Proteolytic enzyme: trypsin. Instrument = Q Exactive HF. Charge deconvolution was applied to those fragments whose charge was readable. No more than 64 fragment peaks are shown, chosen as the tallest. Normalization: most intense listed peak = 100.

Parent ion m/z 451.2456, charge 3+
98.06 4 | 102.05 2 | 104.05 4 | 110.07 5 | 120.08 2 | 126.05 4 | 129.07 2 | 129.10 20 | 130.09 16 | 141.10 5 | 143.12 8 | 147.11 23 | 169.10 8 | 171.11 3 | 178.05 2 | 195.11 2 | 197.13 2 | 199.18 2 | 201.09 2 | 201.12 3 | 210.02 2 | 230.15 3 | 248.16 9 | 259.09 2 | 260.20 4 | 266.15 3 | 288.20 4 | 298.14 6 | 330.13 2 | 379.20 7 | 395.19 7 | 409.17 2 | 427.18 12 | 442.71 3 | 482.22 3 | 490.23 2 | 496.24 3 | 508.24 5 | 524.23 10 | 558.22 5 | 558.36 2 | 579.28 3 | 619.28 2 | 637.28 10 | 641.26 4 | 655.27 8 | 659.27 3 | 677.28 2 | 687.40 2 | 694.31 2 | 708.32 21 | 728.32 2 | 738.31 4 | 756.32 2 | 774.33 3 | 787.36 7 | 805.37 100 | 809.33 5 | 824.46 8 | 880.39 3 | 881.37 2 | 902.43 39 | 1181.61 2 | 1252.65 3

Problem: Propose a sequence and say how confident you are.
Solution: {"VADLEHENALLK": "almost certain"}

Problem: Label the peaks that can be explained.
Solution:
m/z 102.05: imm(E)
m/z 110.07: imm(H)
m/z 129.10: y1-H2O
m/z 130.09: y1-NH3
m/z 143.12: a2
m/z 147.11: y1
m/z 171.11: b2
m/z 260.20: y2
m/z 490.23: b9(2+)
m/z 558.36: y5
m/z 687.40: y6
m/z 824.46: y7
m/z 1181.61: y10
m/z 1252.65: y11